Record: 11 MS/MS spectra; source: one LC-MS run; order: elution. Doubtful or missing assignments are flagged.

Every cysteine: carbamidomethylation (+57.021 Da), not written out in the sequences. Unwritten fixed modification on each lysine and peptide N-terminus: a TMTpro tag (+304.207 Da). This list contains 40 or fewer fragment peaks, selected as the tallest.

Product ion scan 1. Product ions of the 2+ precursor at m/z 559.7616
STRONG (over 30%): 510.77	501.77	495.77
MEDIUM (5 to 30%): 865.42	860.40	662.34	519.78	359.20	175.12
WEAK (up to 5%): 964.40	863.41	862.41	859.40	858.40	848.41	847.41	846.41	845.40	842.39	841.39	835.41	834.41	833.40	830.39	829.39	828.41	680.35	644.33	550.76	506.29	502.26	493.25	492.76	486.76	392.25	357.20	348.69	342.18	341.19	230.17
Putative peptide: no reliable match

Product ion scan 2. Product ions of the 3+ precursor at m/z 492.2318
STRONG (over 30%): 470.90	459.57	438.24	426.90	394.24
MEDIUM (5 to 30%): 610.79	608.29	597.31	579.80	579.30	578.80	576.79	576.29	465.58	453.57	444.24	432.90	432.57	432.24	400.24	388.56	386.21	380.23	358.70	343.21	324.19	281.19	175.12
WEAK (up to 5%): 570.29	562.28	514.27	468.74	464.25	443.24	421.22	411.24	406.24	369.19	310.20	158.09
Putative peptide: RGES[+79.9663]M[+15.9949]QPNR 0.75 / something else 0.25
Annotation: 158.09: y1-NH3; 175.12: y1; 324.19: b3^2+; 358.70: b4-H3PO4^2+; 369.19: y3-NH3; 386.21: y3; 459.57: prec-H3PO4^3+; 470.90: prec-CH4SO^3+; 514.27: y4; 597.31: y5-CH4SO

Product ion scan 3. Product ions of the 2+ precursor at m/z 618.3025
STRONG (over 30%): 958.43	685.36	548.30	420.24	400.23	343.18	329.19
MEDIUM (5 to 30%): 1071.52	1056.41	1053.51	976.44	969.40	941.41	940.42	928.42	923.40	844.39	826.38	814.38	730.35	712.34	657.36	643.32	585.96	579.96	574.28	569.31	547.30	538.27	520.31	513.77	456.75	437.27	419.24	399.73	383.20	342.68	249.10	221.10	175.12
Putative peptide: not identified

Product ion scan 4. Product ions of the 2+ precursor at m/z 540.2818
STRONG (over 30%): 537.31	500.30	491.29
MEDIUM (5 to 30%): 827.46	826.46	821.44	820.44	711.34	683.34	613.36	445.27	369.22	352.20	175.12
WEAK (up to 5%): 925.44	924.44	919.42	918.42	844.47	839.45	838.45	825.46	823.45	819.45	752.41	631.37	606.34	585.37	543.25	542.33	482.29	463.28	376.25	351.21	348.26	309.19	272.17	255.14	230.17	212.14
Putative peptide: AS[+79.9663]PAPPR 0.95
Precursor mass error: -0.6 ppm; Cleavages seen: 5 of 6; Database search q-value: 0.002; Species: Homo sapiens
Annotation: 175.12: y1; 255.14: y2-NH3; 272.17: y2; 348.26: a1; 351.21: y3-H2O; 352.20: y3-NH3; 369.22: y3; 376.25: b1; 445.27: b2-H3PO4; 491.29: prec-H3PO4^2+; 537.31: y5; 542.33: b3-H3PO4; 543.25: b2; 606.34: y6-H3PO4; 613.36: b4-H3PO4; 683.34: a4; 711.34: b4

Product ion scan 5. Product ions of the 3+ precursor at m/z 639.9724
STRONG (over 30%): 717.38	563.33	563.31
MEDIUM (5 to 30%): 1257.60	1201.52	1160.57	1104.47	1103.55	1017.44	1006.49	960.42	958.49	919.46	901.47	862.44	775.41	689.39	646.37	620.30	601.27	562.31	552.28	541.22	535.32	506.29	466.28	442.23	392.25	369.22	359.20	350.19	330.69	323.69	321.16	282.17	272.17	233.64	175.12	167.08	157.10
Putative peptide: SGGGPGPSGSET[+79.9663]PPPPR 0.99
Precursor mass error: -0.0 ppm; Cleavages seen: 12 of 16; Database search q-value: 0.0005; Species: Homo sapiens
Annotation: 175.12: y1; 233.64: y4^2+; 272.17: y2; 282.17: y5^2+; 323.69: y6-H3PO4^2+; 369.22: y3; 392.25: b1; 466.28: y4; 506.29: b3; 535.32: a4; 552.28: y11-H3PO4^2+; 563.31: b4; 563.33: y5; 601.27: y11^2+; 646.37: y6-H3PO4; 689.39: a6; 717.38: b6; 775.41: y7-H3PO4; 862.44: y8-H3PO4; 901.47: b8; 919.46: y9-H3PO4; 958.49: b9; 960.42: y8; 1006.49: y10-H3PO4; 1017.44: y9; 1103.55: y11-H3PO4; 1104.47: y10; 1160.57: y12-H3PO4; 1201.52: y11; 1257.60: b12-H3PO4

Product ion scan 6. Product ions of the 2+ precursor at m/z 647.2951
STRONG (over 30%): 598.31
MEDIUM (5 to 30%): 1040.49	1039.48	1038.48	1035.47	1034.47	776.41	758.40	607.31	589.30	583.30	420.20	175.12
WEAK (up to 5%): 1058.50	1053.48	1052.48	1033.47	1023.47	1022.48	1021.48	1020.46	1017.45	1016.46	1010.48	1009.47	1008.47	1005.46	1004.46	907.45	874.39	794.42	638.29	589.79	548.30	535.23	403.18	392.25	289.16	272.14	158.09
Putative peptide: SSS[+79.9663]LDMNR 0.50 / SS[+79.9663]SLDMNR 0.45
Species: Homo sapiens
Annotation, taking the likeliest candidate: 158.09: y1-NH3; 175.12: y1; 272.14: y2-NH3; 289.16: y2; 392.25: b1; 403.18: y3-NH3; 420.20: y3; 535.23: y4; 548.30: b3-H3PO4; 598.31: prec-H3PO4^2+; 638.29: prec-H2O^2+; 776.41: b5-H3PO4; 874.39: b5; 907.45: b6-H3PO4

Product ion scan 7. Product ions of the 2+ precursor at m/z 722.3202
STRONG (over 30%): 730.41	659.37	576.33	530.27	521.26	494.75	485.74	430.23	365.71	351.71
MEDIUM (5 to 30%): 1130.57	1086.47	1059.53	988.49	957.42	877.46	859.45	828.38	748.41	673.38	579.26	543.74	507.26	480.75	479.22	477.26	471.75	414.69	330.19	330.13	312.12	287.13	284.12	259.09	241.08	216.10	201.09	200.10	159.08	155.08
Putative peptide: no peptide assigned

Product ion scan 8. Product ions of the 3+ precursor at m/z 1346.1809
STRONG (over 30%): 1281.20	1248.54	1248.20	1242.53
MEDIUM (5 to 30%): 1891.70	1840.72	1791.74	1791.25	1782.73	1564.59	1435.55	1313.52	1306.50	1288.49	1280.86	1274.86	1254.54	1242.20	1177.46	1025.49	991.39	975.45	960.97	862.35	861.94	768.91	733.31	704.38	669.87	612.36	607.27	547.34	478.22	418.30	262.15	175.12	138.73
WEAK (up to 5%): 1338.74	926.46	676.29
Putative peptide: not identified

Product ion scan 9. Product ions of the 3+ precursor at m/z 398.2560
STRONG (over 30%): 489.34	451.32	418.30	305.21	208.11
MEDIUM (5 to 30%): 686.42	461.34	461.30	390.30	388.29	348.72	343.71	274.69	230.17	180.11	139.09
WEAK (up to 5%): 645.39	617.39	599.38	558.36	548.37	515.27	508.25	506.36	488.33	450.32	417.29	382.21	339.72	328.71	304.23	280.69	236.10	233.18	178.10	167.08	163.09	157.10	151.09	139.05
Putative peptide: no confident match

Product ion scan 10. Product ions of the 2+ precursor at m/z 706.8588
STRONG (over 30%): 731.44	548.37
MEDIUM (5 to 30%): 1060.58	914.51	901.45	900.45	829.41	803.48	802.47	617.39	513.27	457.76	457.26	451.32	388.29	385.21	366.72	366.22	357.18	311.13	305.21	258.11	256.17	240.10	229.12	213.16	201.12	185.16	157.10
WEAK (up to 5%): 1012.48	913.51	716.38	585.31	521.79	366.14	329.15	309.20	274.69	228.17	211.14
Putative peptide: no reliable match

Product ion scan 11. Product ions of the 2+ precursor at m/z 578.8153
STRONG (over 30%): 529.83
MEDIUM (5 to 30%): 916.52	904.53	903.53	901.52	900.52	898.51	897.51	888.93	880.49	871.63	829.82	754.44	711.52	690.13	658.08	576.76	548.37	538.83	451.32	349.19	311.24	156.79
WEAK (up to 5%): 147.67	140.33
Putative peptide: unknown

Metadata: Sample source (organism): Homo sapiens. Conditions of this sample: run type: fraction series; extract: Fe-NTA phosphopeptide enrichment; fraction: 19. Protein cleavage by trypsin. Instrument: Orbitrap Ascend, HCD.